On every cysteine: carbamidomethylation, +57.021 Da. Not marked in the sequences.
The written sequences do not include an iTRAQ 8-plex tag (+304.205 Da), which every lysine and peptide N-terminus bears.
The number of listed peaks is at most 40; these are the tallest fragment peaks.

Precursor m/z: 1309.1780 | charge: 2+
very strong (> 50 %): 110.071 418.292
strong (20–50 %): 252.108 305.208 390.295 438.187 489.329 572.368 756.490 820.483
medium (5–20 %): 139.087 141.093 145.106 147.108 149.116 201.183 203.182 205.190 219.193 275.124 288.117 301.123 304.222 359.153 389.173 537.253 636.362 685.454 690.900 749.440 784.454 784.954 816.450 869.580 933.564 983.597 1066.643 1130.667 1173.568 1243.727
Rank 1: LAM[Oxidation]LAIGGM[Oxidation]IHHNWVTGEALF
ID confidence: fairly confident, 90%
Modifications: oxidation on M3 and oxidation on M9; Calculated monoisotopic mass: 2616.3499 Da; Precursor mass error: -3.2 ppm; Intensity explained: 60%
Peak assignments: 418.292 b1; 489.329 b2; 636.362 b3; 749.440 b4; 820.483 b5; 933.564 b6; 572.368 b3-CH4SO; 1243.727 b10-CH4SO; 390.295 a1; 252.108 int. HN; 275.124 int. HH; 288.117 int. TGE; 359.153 int. TGEA; 438.187 int. HNW; 537.253 int. HNWV; 110.071 imm(H); 305.208 intact tag

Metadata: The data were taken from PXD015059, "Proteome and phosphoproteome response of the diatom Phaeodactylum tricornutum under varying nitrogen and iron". Organism: Phaeodactylum tricornutum. The enzyme used for digestion was trypsin. Analysis was carried out on LTQ Orbitrap Velos.